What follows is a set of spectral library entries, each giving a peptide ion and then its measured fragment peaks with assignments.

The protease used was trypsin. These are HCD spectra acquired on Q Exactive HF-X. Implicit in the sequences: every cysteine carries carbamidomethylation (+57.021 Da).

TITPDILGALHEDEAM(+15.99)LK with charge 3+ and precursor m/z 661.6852
(187.15,999) (a2)
(215.14,482) (b2)
(834.43,222) (y15^2)
(884.96,137) (y16^2)
(120.08,134)
(316.19,129) (b3)
(326.18,128) (PDI internal)
(213.09,118) (PD internal)
(556.62,109) (y15^3)
(671.85,92) (y12^2)
(988.45,86) (y8)
(802.43,85) (y15-CH4SO^2)
(1229.60,81) (y11)
(314.14,78) (TPD internal)
(875.49,73)
(728.39,70) (y13^2)
(785.91,68) (y14^2)
(590.31,63) (y16^3)
(852.96,62) (y16-CH4SO^2)
(219.12,62)
(615.30,59) (y11^2)
(427.23,59) (ITPD internal)
(147.11,56) (y1)
(136.08,55)
(851.39,52) (y7)
(101.07,51)
(171.12,50) (LG internal)
(1165.60,49) (y11-CH4SO)
(260.20,48) (y2)
(201.13,48)
(399.23,46) (DILG internal)
(129.10,44) (y1-H2O)
(110.07,42) (imm. H)
(130.09,40) (y1-NH3)
(567.32,39) (PDILGA internal)
(1004.54,38)
(1101.53,38) (y9)
(300.94,36)
(924.46,35) (y8-CH4SO)
(532.34,35)
(494.73,34) (y8^2)
(655.68,33) (p-H2O^3)
(722.35,32) (y6)
(143.12,32) (LG-CO internal)
(478.28,31) (y4)
(1342.69,30) (y12)
(142.12,30)
(439.26,30) (PDIL internal)
(298.18,29) (b3-H2O)
(818.47,28)
(272.16,27)
(705.33,27)
(607.32,26) (y5)
(185.09,26) (PD-CO internal)
(639.84,26) (y12-CH4SO^2)
(244.10,25)
(905.44,25)
(199.18,24)
(1037.53,24) (y9-CH4SO)
(792.35,24)
(318.19,23)
(540.31,23)
(633.38,23)
(199.11,22) (TP internal)
Posterior probability: 99%

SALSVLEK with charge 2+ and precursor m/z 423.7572
(131.08,999) (a2)
(688.43,629) (y6)
(575.35,594) (y5)
(159.08,525) (b2)
(645.35,445)
(132.10,397)
(136.08,358)
(716.38,327)
(389.25,231) (y3)
(482.28,206)
(147.12,181) (y1)
(276.16,176) (y2)
(617.35,174)
(187.15,169)
(488.32,169) (y4)
(203.14,161)
(129.10,150) (y1-H2O)
(173.13,143) (LS-CO internal)
(588.38,139)
(231.14,137)
(157.14,131) (AL-CO internal)
(258.15,121) (y2-H2O)
(300.20,114) (LSV internal)
(282.18,104) (LSV-H2O internal)
(132.07,94)
(545.29,94)
(120.08,87)
(130.09,86) (y1-NH3)
(201.13,83) (LS internal)
(187.11,81) (SV internal)
(733.42,81)
(197.13,77)
(175.12,76)
(633.34,75)
(102.06,74) (imm. E)
(646.36,73)
(300.95,69)
(294.19,67)
(286.15,66)
(215.14,63) (LE-CO internal)
(524.24,63)
(504.30,63)
(341.23,62)
(243.14,60) (LE internal)
(136.06,60)
(759.47,57) (y7)
(269.13,56)
(185.17,55) (VL-CO internal)
(429.24,53) (SVLE internal)
(272.16,53) (b3)
(185.13,53) (AL internal)
(658.38,50)
(454.28,49)
(207.12,49)
(240.14,46)
(235.11,46)
(563.31,46)
(159.11,40) (SV-CO internal)
(476.30,39)
(670.41,39)
(204.14,38)
(143.12,37)
(213.16,37) (VL internal)
(605.35,35)
Posterior probability: 99%